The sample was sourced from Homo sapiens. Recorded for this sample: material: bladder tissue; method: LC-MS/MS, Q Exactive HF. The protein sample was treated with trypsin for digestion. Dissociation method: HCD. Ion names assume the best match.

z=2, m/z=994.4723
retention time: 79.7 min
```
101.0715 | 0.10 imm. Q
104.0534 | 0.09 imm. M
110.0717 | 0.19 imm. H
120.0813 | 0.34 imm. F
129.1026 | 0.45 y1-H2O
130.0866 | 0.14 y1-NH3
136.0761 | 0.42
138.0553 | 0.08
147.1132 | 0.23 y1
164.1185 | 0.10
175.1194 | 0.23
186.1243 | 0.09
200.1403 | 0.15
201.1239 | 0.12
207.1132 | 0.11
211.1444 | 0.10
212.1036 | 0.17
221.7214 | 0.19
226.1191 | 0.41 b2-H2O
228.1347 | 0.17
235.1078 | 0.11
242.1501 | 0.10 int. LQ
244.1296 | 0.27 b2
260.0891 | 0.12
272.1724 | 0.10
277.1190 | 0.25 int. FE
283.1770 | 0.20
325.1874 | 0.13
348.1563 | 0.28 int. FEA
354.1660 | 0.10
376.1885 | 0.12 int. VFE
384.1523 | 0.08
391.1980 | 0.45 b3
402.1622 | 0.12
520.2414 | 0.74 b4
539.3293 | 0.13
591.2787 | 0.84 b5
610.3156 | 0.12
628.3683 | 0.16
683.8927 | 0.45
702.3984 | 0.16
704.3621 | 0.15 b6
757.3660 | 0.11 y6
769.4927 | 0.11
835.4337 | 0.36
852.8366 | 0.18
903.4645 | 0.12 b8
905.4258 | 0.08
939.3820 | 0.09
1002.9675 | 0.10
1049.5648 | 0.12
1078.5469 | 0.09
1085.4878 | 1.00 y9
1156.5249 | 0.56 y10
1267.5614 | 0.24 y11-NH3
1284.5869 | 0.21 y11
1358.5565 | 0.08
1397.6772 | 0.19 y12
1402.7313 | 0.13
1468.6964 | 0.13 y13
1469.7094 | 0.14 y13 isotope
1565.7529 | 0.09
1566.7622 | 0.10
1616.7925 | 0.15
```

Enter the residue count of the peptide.
17 residues in total.

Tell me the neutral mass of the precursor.
Using (m/z − 1.00728) × 2, the mass is 1986.930 Da.

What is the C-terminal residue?
K (lysine).

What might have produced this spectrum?
[+43.0058]-TVFEALQAPAC[+57.0215]HENMVK
ID confidence: very high, 99%

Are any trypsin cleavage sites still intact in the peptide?
The peptide contains none.

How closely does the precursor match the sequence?
The calculated value is m/z 994.4719, and the resulting error is +0.4 ppm.

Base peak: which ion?
mz=1085.4878; ion=y9; description=the last 9 residues (PACHENMVK), charge 1+